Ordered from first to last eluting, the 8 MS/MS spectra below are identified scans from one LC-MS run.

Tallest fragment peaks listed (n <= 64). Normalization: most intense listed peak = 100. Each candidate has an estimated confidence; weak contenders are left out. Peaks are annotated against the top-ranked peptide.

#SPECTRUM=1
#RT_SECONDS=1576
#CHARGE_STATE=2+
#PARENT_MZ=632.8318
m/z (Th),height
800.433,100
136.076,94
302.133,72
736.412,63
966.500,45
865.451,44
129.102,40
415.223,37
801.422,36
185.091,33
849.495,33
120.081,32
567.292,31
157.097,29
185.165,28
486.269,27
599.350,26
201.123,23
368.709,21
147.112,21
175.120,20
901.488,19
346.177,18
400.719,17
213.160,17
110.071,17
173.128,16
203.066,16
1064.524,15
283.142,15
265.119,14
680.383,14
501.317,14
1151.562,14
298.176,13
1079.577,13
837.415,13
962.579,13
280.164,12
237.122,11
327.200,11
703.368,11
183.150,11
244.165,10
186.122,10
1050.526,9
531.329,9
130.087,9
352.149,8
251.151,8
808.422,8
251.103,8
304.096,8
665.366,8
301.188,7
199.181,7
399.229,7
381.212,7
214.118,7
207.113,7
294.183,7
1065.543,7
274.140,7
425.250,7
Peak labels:
* 175.120 = y1
* 501.317 = y4
* 703.368 = y6
* 800.433 = y7
* 400.719 = y7 2+
* 901.488 = y8
* 1064.524 = y9
* 1151.562 = y10
* 201.123 = b2
* 567.292 = y10-H2O 2+
* 346.177 = b3-H2O
* 173.128 = a2
* 352.149 = internal SYT
* 415.223 = internal SDVI
* 136.076 = imm(Y)
Sequences that fit:
#1 ISYTPSDVINR (prob. 99%)
Chemical formula: C55H89N15O19
Mass error: +2.5 ppm
Bonds covered: 7 of 10
Taxon: Arabidopsis thaliana

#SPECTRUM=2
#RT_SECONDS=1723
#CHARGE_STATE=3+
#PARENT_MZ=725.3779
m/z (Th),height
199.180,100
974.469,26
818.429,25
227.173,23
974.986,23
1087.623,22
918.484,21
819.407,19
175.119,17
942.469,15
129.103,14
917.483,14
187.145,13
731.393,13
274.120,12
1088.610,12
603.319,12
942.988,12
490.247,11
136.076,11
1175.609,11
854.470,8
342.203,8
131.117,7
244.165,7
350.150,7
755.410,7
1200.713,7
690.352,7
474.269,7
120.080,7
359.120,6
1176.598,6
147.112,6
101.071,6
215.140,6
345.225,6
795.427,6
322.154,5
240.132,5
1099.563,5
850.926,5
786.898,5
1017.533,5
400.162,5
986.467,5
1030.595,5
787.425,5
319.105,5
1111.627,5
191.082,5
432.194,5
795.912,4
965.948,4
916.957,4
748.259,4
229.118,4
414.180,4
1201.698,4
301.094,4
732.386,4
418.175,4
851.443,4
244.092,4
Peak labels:
* 175.119 = y1
* 345.225 = y3
* 474.269 = y4
* 603.319 = y5
* 731.393 = y6
* 818.429 = y7
* 1030.595 = y9
* 1087.623 = y10
* 1200.713 = y11
* 795.427 = y14 2+
* 916.957 = y16 2+
* 974.469 = y17 2+
* 227.173 = b2
* 342.203 = b3
* 850.926 = b15 2+
* 786.898 = y14-NH3 2+
* 965.948 = y17-NH3 2+
* 942.469 = b17-NH3 2+
* 199.180 = a2
* 229.118 = internal ID
* 244.092 = internal DQ
* 359.120 = internal DDQ
* 432.194 = internal NM[Oxidation]IG
* 101.071 = imm(Q)
Sequences that fit:
#1 LIDDQQNM[Oxidation]IGLVSKEEAVR (prob. 99%)
Chemical formula: C91H156N26O33S
Mass error: +3.2 ppm
Bonds covered: 12 of 18

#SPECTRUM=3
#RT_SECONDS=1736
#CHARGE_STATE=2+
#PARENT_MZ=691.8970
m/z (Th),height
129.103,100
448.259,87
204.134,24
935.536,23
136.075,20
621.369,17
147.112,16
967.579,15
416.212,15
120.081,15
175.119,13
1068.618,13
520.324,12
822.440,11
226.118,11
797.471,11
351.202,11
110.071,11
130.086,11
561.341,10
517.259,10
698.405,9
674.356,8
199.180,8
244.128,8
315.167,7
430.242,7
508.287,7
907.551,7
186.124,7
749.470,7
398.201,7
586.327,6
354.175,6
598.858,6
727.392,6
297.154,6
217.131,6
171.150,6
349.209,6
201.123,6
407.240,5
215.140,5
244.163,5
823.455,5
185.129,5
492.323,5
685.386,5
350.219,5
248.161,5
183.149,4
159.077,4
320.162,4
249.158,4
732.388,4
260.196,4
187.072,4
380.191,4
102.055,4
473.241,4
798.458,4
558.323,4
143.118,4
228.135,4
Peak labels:
* 147.112 = y1
* 204.134 = y2
* 351.202 = y3
* 448.259 = y4
* 561.341 = y5
* 698.405 = y6
* 797.471 = y7
* 967.579 = y9
* 1068.618 = y10
* 598.858 = y11 2+
* 187.072 = b2
* 315.167 = b3
* 416.212 = b4
* 473.241 = b5
* 586.327 = b6
* 685.386 = b7
* 822.440 = b8
* 935.536 = b9
* 129.103 = y1-H2O
* 130.086 = y1-NH3
* 186.124 = y2-H2O
* 297.154 = b3-H2O
* 398.201 = b4-H2O
* 508.287 = b10-NH3 2+
* 159.077 = a2
* 558.323 = a6
* 244.128 = internal DK
* 350.219 = internal IVH
* 407.240 = internal GIVH
* 110.071 = imm(H)
* 120.081 = imm(F)
Sequences that fit:
#1 ADKTGIVHIPFGK (prob. 99%)
Chemical formula: C64H103N17O17
Mass error: +5.5 ppm
Bonds covered: 11 of 12

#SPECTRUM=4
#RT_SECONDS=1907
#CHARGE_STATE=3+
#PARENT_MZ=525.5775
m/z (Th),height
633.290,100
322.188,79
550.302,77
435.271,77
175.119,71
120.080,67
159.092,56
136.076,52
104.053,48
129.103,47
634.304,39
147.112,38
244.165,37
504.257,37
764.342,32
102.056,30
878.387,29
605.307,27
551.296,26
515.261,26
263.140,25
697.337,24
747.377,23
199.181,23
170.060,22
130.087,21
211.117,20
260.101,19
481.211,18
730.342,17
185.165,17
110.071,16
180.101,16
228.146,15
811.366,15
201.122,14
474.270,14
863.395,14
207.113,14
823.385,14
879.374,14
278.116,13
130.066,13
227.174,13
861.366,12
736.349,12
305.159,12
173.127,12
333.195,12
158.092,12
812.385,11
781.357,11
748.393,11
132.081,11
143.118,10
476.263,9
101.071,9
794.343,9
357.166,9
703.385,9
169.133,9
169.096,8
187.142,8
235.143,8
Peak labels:
* 175.119 = y1
* 322.188 = y2
* 435.271 = y3
* 550.302 = y4
* 697.337 = y5
* 811.366 = y6
* 228.146 = b2
* 504.257 = b4
* 633.290 = b5
* 764.342 = b6
* 878.387 = b7
* 158.092 = y1-NH3
* 305.159 = y2-NH3
* 747.377 = y6-CH4SO
* 794.343 = y6-NH3
* 211.117 = b2-NH3
* 861.366 = b7-NH3
* 476.263 = a4
* 605.307 = a5
* 736.349 = a6
* 102.056 = imm(E)
* 104.053 = imm(M)
* 120.080 = imm(F)
Sequences that fit:
#1 ARFEEMNM[Oxidation]DLFR (prob. 99%)
Chemical formula: C67H103N19O21S2
Mass error: +5.7 ppm
Bonds covered: 9 of 11

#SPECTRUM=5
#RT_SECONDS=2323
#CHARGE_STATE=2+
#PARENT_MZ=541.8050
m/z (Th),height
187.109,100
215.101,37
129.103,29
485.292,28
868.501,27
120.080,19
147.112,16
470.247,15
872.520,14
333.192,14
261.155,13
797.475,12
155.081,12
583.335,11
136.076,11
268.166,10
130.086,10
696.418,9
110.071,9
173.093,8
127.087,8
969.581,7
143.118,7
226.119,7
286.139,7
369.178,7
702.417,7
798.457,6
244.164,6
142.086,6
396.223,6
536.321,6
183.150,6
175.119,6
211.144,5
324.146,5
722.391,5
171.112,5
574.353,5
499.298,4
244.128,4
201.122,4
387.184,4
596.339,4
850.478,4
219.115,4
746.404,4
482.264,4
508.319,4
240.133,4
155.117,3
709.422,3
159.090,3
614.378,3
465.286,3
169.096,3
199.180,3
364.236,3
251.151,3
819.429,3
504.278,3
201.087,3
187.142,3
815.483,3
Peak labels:
* 147.112 = y1
* 333.192 = y2
* 470.247 = y3
* 583.335 = y4
* 696.418 = y5
* 797.475 = y6
* 868.501 = y7
* 215.101 = b2
* 286.139 = b3
* 387.184 = b4
* 129.103 = y1-H2O
* 130.086 = y1-NH3
* 850.478 = y7-H2O
* 369.178 = b4-H2O
* 482.264 = b5-H2O
* 187.109 = a2
* 143.118 = internal VA-CO
* 155.081 = internal AT-H2O
* 171.112 = internal VA
* 173.093 = internal AT
* 251.151 = internal LH
* 324.146 = internal HW
* 364.236 = internal ILH
* 110.071 = imm(H)
* 159.090 = imm(W)
Sequences that fit:
#1 DVATILHWK (prob. 99%)
Chemical formula: C51H79N13O13
Mass error: +3.2 ppm
Bonds covered: 7 of 8
Taxon: Arabidopsis thaliana
Apparently also in the isolation window: IPGIQSLINK/2 at m/z 541.83, with b2 211.144, y2 261.155, b3 268.166, y5 574.353, b6 596.339, y6 702.417, b7 709.422, y8 872.520

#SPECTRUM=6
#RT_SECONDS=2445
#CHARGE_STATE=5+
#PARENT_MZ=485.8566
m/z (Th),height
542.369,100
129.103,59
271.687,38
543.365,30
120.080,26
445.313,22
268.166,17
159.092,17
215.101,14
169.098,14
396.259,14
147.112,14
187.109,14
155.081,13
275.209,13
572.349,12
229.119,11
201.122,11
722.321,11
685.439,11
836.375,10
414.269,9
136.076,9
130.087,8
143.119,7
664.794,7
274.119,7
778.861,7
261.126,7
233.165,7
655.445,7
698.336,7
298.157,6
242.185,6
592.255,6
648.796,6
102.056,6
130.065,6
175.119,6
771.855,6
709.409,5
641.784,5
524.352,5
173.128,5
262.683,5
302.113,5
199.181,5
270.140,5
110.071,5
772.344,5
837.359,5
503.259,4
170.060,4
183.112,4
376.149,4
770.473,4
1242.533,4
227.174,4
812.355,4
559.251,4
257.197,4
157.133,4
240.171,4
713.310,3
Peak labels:
* 147.112 = y1
* 275.209 = y2
* 445.313 = y4
* 542.369 = y5
* 271.687 = y5 2+
* 655.445 = y6
* 770.473 = y7
* 572.349 = y10 2+
* 215.101 = b2
* 641.784 = b11 2+
* 698.336 = b12 2+
* 771.855 = b13 2+
* 129.103 = y1-H2O
* 130.087 = y1-NH3
* 257.197 = y2-H2O
* 187.109 = a2
* 155.081 = internal PG
* 201.122 = internal LD-CO
* 229.119 = internal LD
* 242.185 = internal LK
* 261.126 = internal IM[Oxidation]
* 268.166 = internal IPG
* 274.119 = internal DW-CO
* 302.113 = internal DW
* 396.259 = internal PGLK
* 559.251 = internal DWKE
* 102.056 = imm(E)
* 110.071 = imm(H)
* 159.092 = imm(W)
Sequences that fit:
#1 VDWKETAEGHEIM[Oxidation]LDIPGLKK (prob. 99%)
Chemical formula: C108H173N27O34S
Mass error: +4.4 ppm
Bonds covered: 10 of 20

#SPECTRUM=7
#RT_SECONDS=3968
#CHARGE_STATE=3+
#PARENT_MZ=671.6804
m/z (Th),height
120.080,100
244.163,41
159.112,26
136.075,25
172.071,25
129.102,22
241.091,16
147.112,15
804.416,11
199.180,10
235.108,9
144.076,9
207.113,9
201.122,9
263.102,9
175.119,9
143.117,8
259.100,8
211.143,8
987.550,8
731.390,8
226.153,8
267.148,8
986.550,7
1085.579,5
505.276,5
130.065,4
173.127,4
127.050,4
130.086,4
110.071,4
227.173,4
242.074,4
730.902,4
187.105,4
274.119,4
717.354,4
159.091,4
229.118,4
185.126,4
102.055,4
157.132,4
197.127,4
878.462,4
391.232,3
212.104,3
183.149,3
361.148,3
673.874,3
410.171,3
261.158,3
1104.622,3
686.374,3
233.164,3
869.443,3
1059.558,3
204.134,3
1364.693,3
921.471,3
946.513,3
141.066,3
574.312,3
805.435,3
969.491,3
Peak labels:
* 147.112 = y1
* 244.163 = y2
* 391.232 = y3
* 505.276 = y4
* 717.354 = y6
* 986.550 = y8
* 730.902 = y12 2+
* 804.416 = y13 2+
* 921.471 = y15 2+
* 172.071 = b2
* 259.100 = b3
* 129.102 = y1-H2O
* 130.086 = y1-NH3
* 226.153 = y2-H2O
* 869.443 = y14-NH3 2+
* 241.091 = b3-H2O
* 242.074 = b3-NH3
* 144.076 = a2
* 207.113 = internal SF-CO
* 233.164 = internal FL-CO
* 235.108 = internal SF
* 261.158 = internal FL
* 263.102 = internal FD
* 410.171 = internal FFD
* 120.080 = imm(F)
* 987.550 = y8 13C
Sequences that fit:
#1 NGSFFDFLVLRPDNFPK (prob. 99%)
Chemical formula: C96H137N23O25
Mass error: +1.9 ppm
Bonds covered: 10 of 16

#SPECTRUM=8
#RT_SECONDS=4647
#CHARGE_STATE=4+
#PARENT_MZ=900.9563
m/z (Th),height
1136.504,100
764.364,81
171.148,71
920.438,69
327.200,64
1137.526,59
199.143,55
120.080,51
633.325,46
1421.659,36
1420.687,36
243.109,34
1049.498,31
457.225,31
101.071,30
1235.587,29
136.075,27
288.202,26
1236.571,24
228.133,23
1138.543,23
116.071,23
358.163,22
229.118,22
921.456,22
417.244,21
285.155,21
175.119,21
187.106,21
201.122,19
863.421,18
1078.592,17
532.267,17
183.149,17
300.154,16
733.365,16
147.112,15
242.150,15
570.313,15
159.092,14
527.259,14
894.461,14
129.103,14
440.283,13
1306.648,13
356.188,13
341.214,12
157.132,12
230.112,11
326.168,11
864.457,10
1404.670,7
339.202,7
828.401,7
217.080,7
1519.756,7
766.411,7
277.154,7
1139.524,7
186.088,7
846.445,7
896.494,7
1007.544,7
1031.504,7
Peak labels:
* 175.119 = y1
* 288.202 = y2
* 417.244 = y3
* 532.267 = y4
* 633.325 = y5
* 764.364 = y6
* 863.421 = y7
* 920.438 = y8
* 1049.498 = y9
* 1136.504 = y10
* 1235.587 = y11
* 1306.648 = y12
* 1420.687 = y13
* 1519.756 = y14
* 1421.659 = y26 2+
* 199.143 = b2
* 327.200 = b3
* 440.283 = b4
* 896.494 = b8
* 171.148 = a2
* 186.088 = internal NA
* 187.106 = internal VS
* 201.122 = internal LD-CO
* 217.080 = internal ES
* 228.133 = internal VQ
* 229.118 = internal LD
* 242.150 = internal QL
* 243.109 = internal NQ
* 285.155 = internal VNA
* 300.154 = internal ALD
* 341.214 = internal VQL
* 356.188 = internal LNQ
* 101.071 = imm(Q)
* 120.080 = imm(F)
Sequences that fit:
#1 VVQLTAFHPFESALDALNQVNAVSEGVMTDELR (prob. 99%)
Chemical formula: C158H250N42O52S
Mass error: +0.9 ppm
Bonds covered: 19 of 32

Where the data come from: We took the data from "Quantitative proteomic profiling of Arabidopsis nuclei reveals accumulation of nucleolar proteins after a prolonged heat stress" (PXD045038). This one is from Arabidopsis thaliana. Conditions of this sample: strain: Col-0; material: seedling nuclei; time: 15-day-old seedlings; medium: MS medium with 1% sucrose; extract: nuclear protein extract. Digestion: trypsin. The instrument was Q Exactive Plus.